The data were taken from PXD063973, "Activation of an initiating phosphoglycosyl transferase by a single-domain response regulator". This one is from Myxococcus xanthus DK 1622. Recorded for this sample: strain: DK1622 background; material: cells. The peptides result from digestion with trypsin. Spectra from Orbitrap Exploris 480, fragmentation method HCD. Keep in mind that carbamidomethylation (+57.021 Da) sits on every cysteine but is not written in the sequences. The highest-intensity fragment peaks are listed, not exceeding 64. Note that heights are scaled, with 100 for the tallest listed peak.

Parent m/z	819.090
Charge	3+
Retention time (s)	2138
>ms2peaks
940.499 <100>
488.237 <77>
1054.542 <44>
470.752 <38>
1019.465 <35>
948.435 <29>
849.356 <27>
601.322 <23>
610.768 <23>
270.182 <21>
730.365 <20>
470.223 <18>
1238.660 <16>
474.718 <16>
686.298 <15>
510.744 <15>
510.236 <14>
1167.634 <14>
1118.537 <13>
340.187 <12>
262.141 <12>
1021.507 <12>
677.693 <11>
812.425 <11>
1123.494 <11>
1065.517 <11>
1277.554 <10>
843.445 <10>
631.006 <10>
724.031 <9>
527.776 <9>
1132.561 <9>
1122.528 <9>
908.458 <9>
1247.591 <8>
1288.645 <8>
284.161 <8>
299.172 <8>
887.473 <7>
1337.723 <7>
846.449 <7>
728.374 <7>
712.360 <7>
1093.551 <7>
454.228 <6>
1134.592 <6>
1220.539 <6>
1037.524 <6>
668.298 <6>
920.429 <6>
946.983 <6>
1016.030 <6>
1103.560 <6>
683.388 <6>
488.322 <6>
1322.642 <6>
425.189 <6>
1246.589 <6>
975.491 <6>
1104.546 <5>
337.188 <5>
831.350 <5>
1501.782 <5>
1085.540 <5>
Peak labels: y2 = 262.141; y4 = 488.237; y5 = 601.322; y6 = 730.365; y7 = 843.445; y8 = 940.499; y8++ = 470.752; y9 = 1054.542; y9++ = 527.776; y10 = 1167.634; y11 = 1238.660; y12 = 1337.723; y20++ = 1093.551; b3 = 270.182; b11 = 1118.537; b13 = 1288.645; y4-H2O = 470.223; y6-H2O = 712.360; y9-NH3 = 1037.524; int. PVS = 284.161; int. ALN = 299.172; int. PIE = 340.187; int. NPIE = 454.228
Sequences that fit:
  GLVPVSADSEYVALNPIELPEDK (0.99)
Molecular formula: C110H175N25O38
Share of listed intensity explained: 54%
Protein's organism: Myxococcus xanthus
Neutral mass: 2454.248 Da
Residues the ladder does not order: G1-V3, P4-Y11, P20-E21, D22-K23